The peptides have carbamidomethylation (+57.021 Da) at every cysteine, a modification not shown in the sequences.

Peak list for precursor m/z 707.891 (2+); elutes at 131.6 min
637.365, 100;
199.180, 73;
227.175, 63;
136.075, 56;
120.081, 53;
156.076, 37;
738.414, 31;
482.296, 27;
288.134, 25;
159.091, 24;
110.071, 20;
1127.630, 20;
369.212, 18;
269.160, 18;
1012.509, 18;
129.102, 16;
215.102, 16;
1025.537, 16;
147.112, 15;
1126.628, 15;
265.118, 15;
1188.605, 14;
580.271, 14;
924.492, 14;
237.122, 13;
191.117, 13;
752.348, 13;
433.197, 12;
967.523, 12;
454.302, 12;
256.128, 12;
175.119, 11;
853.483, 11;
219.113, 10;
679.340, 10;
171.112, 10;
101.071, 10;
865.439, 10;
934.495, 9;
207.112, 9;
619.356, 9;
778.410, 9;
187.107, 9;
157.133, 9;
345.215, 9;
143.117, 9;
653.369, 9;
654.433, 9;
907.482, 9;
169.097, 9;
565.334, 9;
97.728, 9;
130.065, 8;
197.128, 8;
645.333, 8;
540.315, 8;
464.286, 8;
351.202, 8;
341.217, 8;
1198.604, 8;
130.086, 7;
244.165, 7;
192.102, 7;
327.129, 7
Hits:
1. ILYTWTPGTLLH | 0.99
Mods: none | Formula: C69H103N15O17 | Matched intensity: 55% | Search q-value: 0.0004 | Source protein: Synaptojanin-1 (Synj1, Q8CHC4) | Position in protein: 837-848 | Species: Mus musculus | Measured neutral mass: 1413.767 Da | Cleavage: one end was not made by the enzyme | Residues the ladder does not order: G8-L10
Ions assigned: 110.071 (Imm-H), 136.075 (Imm-Y), 156.076 (y1), 159.091 (Imm-W), 199.180 (a2), 227.175 (b2), 237.122 (YT-CO internal), 256.128 (TPG internal), 265.118 (YT internal), 269.160 (y2), 288.134 (TW internal), 369.212 (PGTL internal), 482.296 (PGTLL internal), 540.315 (y5), 619.356 (y6-H2O), 637.365 (y6), 738.414 (y7), 778.410 (b6), 924.492 (y8), 1025.537 (y9), 1188.605 (y10)

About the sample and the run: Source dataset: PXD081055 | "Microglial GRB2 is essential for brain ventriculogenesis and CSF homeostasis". Sample: Mus musculus. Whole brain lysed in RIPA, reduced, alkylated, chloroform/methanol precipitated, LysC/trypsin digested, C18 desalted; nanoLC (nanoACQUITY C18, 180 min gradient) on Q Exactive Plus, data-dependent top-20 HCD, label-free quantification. Sample conditions: material: whole brain; genotype: wild type (Grb2 fl/fl control). Proteins were proteolysed with trypsin. The spectra come from Q Exactive Plus, and fragmentation was by HCD.